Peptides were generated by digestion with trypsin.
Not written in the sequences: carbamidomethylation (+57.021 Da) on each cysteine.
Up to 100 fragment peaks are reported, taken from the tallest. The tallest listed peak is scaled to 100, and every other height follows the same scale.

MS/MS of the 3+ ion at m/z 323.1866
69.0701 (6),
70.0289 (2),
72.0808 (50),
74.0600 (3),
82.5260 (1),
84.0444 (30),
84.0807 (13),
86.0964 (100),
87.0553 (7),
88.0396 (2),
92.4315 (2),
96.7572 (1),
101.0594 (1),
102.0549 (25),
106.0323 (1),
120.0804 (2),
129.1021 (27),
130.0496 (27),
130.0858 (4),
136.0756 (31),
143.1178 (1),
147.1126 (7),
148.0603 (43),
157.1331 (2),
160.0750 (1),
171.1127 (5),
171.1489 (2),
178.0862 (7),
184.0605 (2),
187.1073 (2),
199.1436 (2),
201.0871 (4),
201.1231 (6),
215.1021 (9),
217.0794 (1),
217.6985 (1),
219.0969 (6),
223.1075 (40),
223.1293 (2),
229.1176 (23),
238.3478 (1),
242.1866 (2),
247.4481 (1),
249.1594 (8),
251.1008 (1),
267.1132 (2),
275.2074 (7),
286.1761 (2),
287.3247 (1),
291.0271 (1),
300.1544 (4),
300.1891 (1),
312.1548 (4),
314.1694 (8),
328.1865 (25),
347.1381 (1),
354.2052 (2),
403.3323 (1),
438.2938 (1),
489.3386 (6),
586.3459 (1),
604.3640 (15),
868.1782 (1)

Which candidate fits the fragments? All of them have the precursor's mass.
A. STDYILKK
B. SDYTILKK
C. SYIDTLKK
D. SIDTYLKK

The answer is SYIDTLKK, option C.

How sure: very likely, 95%
Matched peaks: 74.0600 y1^2+, 84.0807 Imm-K-NH3, 86.0964 Imm-L/I, 88.0396 Imm-D, 129.1021 y1-H2O, 130.0858 y1-NH3, 136.0756 Imm-Y, 147.1126 y1, 223.1075 a2, 251.1008 b2, 275.2074 y2, 489.3386 y4, 604.3640 y5